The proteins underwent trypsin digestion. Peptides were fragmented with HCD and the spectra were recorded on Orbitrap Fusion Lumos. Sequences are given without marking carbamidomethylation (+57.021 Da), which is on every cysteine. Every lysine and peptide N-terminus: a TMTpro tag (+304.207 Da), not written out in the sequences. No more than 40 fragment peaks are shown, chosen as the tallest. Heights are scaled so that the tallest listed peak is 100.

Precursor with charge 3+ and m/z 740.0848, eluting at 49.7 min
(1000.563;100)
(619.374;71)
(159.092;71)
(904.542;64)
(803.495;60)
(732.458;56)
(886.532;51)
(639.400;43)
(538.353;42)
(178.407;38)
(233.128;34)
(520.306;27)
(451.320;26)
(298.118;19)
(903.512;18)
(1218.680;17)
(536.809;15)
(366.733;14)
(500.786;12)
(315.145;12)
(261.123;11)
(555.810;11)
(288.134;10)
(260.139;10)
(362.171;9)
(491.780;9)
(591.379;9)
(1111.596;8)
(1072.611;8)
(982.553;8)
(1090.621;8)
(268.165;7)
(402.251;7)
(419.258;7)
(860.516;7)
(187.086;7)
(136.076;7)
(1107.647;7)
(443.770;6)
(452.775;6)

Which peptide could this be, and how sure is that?
NTVLATWQPYTTSK
Confidence: 99%
Next best: -

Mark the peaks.
immonium Y (136.076); immonium W (159.092); internal PY-CO (233.128); internal TW-CO (260.139); internal PY (261.123); internal TW (288.134); internal WQ (315.145); internal PYT (362.171); b1 (419.258); y1 (451.320); y6-H2O^2+ (491.780); y6^2+ (500.786); b2 (520.306); y2 (538.353); y7-H2O^2+ (555.810); a3 (591.379); b3 (619.374); y3 (639.400); b4 (732.458); b5 (803.495); b6-H2O (886.532); y5 (903.512); b6 (904.542); y6-H2O (982.553); y6 (1000.563); b7-H2O (1072.611); b7 (1090.621); y7-NH3 (1111.596); b8 (1218.680)